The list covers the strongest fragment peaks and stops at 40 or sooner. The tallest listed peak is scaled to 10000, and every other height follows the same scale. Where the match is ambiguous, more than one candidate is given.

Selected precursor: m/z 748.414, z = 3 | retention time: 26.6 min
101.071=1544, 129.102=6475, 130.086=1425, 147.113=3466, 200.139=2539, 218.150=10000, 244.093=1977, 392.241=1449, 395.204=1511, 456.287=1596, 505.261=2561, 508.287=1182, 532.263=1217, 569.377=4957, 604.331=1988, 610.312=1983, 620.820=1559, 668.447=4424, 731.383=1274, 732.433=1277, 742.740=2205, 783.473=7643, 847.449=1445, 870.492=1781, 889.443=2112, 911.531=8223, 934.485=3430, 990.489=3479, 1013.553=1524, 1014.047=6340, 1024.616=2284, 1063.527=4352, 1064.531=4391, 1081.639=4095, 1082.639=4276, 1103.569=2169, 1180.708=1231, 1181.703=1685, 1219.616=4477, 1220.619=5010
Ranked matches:
#1 VRSIIVDQLGVESDKVTADAK, probability 0.99
Calculated mass: 2242.2169 Da
Share of listed intensity explained: 81%
Cleavages seen: 13 of 20
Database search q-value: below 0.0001
Taxon: Akkermansia muciniphila
Neutral mass: 2242.220 Da
Annotated peaks:
* 101.07 = immonium Q
* 129.10 = y1-H2O
* 130.09 = y1-NH3
* 147.11 = y1
* 200.14 = y2-H2O
* 218.15 = y2
* 244.09 = DQ internal
* 392.24 = b7²⁺
* 505.26 = y5
* 532.26 = y10²⁺
* 569.38 = b5
* 604.33 = y6
* 610.31 = y12²⁺
* 668.45 = b6
* 742.74 = prec-NH3³⁺
* 783.47 = b7
* 847.45 = y8
* 911.53 = b8
* 934.49 = y9
* 1013.55 = b19²⁺
* 1024.62 = b9
* 1063.53 = y10
* 1064.53 = y10 isotope
* 1081.64 = b10
* 1082.64 = b10 isotope
* 1180.71 = b11
* 1181.70 = b11 isotope
* 1219.62 = y12
* 1220.62 = y12 isotope

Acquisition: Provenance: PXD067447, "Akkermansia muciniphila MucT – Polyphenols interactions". The sample under study is from Akkermansia muciniphila ATCC BAA-835. Sample conditions: strain: MucT (ATCC BAA-835); material: cells; medium: basal medium; treatment: vehicle control; time: 21 h. The proteins underwent trypsin digestion. Acquisition: HCD on Orbitrap Exploris 480.